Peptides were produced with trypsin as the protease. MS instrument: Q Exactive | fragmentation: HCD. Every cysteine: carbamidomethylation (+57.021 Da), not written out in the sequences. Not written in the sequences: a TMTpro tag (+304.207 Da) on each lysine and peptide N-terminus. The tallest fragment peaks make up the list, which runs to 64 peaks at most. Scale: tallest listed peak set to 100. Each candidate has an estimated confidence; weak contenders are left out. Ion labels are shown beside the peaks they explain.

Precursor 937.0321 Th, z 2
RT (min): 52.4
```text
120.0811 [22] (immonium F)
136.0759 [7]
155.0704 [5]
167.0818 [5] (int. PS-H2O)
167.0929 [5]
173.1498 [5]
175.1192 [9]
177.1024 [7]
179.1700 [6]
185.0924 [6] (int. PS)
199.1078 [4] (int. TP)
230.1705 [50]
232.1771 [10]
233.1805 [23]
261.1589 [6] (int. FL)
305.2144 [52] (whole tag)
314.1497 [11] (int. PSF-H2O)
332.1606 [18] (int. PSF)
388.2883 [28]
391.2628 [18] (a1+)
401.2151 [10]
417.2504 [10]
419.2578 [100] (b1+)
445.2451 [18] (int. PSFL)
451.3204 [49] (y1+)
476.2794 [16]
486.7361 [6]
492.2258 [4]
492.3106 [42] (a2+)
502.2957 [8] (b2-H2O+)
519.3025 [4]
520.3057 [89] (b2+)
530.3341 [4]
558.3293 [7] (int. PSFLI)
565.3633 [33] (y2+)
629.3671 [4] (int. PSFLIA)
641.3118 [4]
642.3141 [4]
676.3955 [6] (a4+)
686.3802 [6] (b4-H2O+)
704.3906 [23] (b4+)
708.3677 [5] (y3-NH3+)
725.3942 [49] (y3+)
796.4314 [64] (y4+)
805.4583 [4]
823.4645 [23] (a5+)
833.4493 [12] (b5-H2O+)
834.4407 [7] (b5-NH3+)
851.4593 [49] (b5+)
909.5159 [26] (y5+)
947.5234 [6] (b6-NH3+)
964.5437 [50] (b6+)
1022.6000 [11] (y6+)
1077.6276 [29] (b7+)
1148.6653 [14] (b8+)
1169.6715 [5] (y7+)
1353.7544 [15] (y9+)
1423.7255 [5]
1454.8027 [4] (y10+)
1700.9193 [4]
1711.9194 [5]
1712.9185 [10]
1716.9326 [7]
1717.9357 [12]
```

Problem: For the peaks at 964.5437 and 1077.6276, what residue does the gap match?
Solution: Measured gap 113.0839 versus residue mass 113.0841: a match to leucine or isoleucine (L/I).

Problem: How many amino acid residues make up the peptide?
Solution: It has 11 residues.

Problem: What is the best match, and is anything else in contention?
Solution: NTPSFLIACNK
Match confidence: very high, 99%

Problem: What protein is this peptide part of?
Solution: Signal recognition particle receptor subunit beta (SRPRB, Q9Y5M8), residues 171 to 181.

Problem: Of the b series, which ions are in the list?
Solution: b1, b2, b4, b5, b6, b7 and b8.